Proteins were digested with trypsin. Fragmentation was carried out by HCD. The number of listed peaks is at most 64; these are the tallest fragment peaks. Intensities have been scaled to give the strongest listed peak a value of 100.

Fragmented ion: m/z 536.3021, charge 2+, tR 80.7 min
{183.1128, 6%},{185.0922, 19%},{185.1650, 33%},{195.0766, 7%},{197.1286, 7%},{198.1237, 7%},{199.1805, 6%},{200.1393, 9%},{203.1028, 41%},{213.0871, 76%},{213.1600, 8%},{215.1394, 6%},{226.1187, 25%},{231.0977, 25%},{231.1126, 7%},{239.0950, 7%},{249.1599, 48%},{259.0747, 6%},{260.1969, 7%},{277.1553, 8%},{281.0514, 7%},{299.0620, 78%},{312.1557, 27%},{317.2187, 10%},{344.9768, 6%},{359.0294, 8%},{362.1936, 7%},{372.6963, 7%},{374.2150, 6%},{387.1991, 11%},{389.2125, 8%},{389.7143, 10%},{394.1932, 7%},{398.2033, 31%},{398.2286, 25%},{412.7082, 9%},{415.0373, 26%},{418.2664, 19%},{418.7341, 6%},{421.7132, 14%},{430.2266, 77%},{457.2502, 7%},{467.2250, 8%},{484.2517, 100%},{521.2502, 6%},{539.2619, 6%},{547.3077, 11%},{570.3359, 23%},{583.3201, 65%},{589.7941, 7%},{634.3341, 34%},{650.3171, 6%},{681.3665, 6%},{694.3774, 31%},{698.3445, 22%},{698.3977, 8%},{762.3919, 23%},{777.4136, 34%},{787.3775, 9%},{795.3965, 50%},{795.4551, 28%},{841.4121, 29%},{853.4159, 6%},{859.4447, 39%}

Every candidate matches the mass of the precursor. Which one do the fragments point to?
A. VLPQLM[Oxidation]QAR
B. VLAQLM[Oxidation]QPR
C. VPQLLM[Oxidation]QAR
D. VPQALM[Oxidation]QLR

Select A (VLPQLM[Oxidation]QAR).

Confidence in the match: very strong, 99%
Fragment annotation:
y7^2+	430.2266
y7	859.4447
y5	634.3341
a2	185.1650
y7-CH4SO^2+	398.2286
y6	762.3919
y5-CH4SO	570.3359
y7-NH3^2+	421.7132
b2	213.1600
b6	698.3977
y4-CH4SO	457.2502
b6-NH3	681.3665
y4	521.2502
y3	374.2150
Probable second peptide in the scan: TEM[Oxidation]FETGIK/2 at m/z 536.25, with b2 231.0977, y2 260.1969, y3 317.2187, y4 418.2664, y5 547.3077, y6 694.3774, y7 841.4121